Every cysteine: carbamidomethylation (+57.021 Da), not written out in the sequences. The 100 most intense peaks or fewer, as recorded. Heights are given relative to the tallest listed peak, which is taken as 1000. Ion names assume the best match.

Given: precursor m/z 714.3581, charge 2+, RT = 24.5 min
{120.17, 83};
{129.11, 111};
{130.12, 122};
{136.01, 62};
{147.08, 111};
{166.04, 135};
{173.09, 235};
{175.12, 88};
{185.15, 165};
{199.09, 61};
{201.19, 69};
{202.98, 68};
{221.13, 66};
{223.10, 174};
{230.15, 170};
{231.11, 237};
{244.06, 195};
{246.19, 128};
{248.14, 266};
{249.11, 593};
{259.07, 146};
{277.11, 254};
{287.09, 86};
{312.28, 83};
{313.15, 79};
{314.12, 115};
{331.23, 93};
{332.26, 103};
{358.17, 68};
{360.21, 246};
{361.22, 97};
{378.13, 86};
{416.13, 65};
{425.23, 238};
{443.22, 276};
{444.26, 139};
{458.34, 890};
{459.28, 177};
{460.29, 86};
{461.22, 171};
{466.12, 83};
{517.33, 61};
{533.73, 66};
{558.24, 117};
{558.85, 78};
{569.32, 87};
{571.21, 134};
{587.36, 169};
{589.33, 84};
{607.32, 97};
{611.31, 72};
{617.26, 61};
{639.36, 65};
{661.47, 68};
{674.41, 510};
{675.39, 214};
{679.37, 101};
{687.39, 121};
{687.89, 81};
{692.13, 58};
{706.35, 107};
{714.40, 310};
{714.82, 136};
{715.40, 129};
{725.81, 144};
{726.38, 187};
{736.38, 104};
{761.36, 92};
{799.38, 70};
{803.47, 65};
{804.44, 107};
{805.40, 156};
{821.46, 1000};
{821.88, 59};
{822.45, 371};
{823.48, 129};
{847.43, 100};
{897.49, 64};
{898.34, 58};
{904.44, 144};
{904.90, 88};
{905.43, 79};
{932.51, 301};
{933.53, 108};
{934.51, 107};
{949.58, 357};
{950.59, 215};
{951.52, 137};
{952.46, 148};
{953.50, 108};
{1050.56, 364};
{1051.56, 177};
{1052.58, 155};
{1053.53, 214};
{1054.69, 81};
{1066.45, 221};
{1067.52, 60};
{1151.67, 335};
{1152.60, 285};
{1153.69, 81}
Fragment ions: 147.08 y1, 248.14 y2, 361.22 y3, 458.34 y4, 587.36 y5, 674.41 y6, 821.46 y7, 949.58 y8, 1050.56 y9, 1151.67 y10, 277.11 b2, 378.13 b3, 607.32 b5, 1067.52 b9, 129.11 y1-H2O, 130.12 y1-NH3, 230.15 y2-H2O, 231.11 y2-NH3, 569.32 y5-H2O, 803.47 y7-H2O, 804.44 y7-NH3, 932.51 y8-NH3, 259.07 b2-H2O, 360.21 b3-H2O, 461.22 b4-H2O, 589.33 b5-H2O, 736.38 b6-H2O, 952.46 b8-H2O, 249.11 a2, 726.38 a6, 120.17 immonium F, 459.28 y4 iso1, 675.39 y6 iso1, 933.53 y8-NH3 iso1, 950.59 y8 iso1, 953.50 b8-H2O iso1, 1051.56 y9 iso1, 1152.60 y10 iso1
Possible peptides:
#1 EFTTQFSEPITK, 0.99
Elemental formula: C65H98N14O22
Theoretical neutral mass: 1426.6980 Da
From protein: Guanylate cyclase domain-containing protein (Nmar_1062, A9A4I0)
Protein positions: 303-314
Species: Nitrosopumilus maritimus
Order not shown by the fragments: E1-F2

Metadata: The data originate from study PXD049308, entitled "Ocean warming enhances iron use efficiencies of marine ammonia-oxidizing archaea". The origin of the sample is Nitrosopumilus maritimus SCM1. Experimental condition: strain: SCM1; material: whole cells; medium: trace metal clean medium with 1 mM ammonia. The sample was digested using trypsin. The peptides were measured on Orbitrap Fusion. The fragment scans are low resolution (about ±0.5 m/z).